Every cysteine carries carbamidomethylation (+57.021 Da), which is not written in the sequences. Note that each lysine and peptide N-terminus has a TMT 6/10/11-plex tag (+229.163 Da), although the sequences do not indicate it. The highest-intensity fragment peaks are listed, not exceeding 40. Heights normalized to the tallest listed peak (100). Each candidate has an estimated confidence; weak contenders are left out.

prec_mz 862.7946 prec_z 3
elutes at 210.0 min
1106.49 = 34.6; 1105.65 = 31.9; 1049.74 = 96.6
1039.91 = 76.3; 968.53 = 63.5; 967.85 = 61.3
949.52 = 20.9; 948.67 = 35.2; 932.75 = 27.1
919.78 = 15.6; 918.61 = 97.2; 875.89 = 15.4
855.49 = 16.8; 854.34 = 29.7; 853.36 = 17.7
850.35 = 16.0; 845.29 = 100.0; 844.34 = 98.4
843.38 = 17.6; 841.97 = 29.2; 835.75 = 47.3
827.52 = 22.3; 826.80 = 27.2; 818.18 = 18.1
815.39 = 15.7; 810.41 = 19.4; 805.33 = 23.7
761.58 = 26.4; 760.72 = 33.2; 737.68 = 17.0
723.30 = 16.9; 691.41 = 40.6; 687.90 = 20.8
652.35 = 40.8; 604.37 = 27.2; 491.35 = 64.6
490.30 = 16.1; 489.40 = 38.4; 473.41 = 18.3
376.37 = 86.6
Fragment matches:
| m/z | ion |
|---|---|
| 376.37 | y1 +K |
| 491.35 | y2 +D |
| 604.37 | y3 +I |
| 691.41 | y4 +S |
| 854.34 | y5 +Y |
| 967.85 | y6 +I |
| 805.33 | b5 |
| 918.61 | b6 +L |
| 760.72 | b11^2 |
| 810.41 | b12^2 +V |
| 1106.49 | b17^2 |
| 473.41 | y2-H2O |
| 855.49 | y5 13C |
| 919.78 | b6 13C |
Candidate sequences:
1. DMESLLPLMNM(ox)VIYSIDK (40%)
2. DMESLLPLM(ox)NMVIYSIDK (40%)

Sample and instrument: Species of origin: Mus musculus. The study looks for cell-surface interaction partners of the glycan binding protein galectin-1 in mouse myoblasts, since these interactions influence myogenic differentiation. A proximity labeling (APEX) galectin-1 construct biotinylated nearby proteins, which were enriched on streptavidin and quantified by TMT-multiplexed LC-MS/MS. Conditions of this sample: strain: C2C12; material: myoblast cells; treatment: APEX-galectin-1 proximity labeling; extract: streptavidin enrichment of biotinylated proteins. The enzyme used for digestion was trypsin. Mass spectrometer: Orbitrap Fusion. Fragmentation method: CID. Low-resolution MS/MS; allow 0.5 m/z on fragment masses.